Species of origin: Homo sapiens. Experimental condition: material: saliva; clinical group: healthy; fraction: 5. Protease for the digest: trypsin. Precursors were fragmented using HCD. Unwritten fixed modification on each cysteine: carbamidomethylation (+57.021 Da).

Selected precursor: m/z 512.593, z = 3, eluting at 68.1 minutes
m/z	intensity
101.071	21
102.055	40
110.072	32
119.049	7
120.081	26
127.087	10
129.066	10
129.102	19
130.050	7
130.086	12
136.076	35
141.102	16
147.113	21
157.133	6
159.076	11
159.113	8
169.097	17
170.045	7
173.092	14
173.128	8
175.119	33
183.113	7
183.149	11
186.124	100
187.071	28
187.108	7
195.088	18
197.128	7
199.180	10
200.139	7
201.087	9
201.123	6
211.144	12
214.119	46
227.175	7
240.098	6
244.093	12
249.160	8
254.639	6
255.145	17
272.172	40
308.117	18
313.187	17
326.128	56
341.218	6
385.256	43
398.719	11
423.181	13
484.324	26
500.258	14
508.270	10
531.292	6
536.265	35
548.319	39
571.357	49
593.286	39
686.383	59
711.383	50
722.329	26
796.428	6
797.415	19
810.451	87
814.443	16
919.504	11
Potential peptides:
1) HGMPLGEQDSVLPR, probability 0.99
Chemical formula: C65H106N20O21S; Source protein: RING finger protein 222 (RNF222, A6NCQ9); Position in protein: 155-168; Precursor neutral mass: 1534.757 Da
Fragment matches:
101.071	21	Q immonium
102.055	40	E immonium
110.072	32	H immonium
119.049	7	unknown
120.081	26	unknown
127.087	10	unknown
129.066	10	unknown
129.102	19	unknown
130.050	7	unknown
130.086	12	unknown
136.076	35	unknown
141.102	16	unknown
147.113	21	unknown
157.133	6	unknown
159.076	11	GE-CO internal
159.113	8	SV-CO internal
169.097	17	SV-H2O internal
170.045	7	unknown
173.092	14	unknown
173.128	8	unknown
175.119	33	y1
183.113	7	unknown
183.149	11	PL-CO internal
186.124	100	unknown
187.071	28	GE internal
187.108	7	SV internal
195.088	18	b2
197.128	7	unknown
199.180	10	unknown
200.139	7	unknown
201.087	9	unknown
201.123	6	unknown
211.144	12	PL internal
214.119	46	unknown
227.175	7	unknown
240.098	6	unknown
244.093	12	QD internal
249.160	8	unknown
254.639	6	unknown
255.145	17	y2-NH3
272.172	40	y2
308.117	18	b3-H2O
313.187	17	unknown
326.128	56	b3
341.218	6	unknown
385.256	43	y3
398.719	11	y7-H2O++
423.181	13	b4
484.324	26	y4
500.258	14	unknown
508.270	10	a5
531.292	6	unknown
536.265	35	b5
548.319	39	unknown
571.357	49	y5
593.286	39	b6
686.383	59	y6
711.383	50	unknown
722.329	26	b7
796.428	6	y7-H2O
797.415	19	y7-NH3
810.451	87	unknown
814.443	16	y7
919.504	11	unknown